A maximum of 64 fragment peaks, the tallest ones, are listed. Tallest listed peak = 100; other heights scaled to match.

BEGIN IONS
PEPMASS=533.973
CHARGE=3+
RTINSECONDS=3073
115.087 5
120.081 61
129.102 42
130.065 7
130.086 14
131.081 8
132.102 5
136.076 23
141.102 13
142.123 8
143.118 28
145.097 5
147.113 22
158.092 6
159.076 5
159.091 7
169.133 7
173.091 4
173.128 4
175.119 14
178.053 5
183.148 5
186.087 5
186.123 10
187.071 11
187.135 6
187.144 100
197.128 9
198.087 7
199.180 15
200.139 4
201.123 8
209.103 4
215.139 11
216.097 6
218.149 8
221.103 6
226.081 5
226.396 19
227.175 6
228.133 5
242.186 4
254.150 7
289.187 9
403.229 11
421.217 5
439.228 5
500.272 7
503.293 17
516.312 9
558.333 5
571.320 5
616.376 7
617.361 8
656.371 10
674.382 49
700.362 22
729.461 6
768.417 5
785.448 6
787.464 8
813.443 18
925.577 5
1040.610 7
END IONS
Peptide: [Carbamidomethyl]-KQSLGELIGTLNAAK (60%) / K[Carbamidomethyl]QSLGELIGTLNAAK (25%)
The fragments leave the site open.
Precursor neutral mass: 1598.897 Da
Explained peaks for the leading candidate: y(1)-H2O = 129.102, y(1)-NH3 = 130.086, y(3)(2+) = 145.097, y(1) = 147.113, b(1) = 186.123, y(2)-H2O = 200.139, y(2)-NH3 = 201.123, y(2) = 218.149, y(3) = 289.187, y(4) = 403.229, y(5) = 516.312, b(5) = 571.320, y(6) = 617.361, b(12)(2+) = 656.371, y(7) = 674.382, b(6) = 700.362, a(7) = 785.448, y(8) = 787.464, b(7) = 813.443

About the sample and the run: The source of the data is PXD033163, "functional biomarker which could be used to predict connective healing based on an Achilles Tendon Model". The sample originates from Homo sapiens. The sample: material: Achilles tendon biopsy; clinical group: acute Achilles tendon rupture; method: C18 nanoLC, Q Exactive HF, data-dependent HCD. Cleaved with trypsin. Fragmentation type: HCD.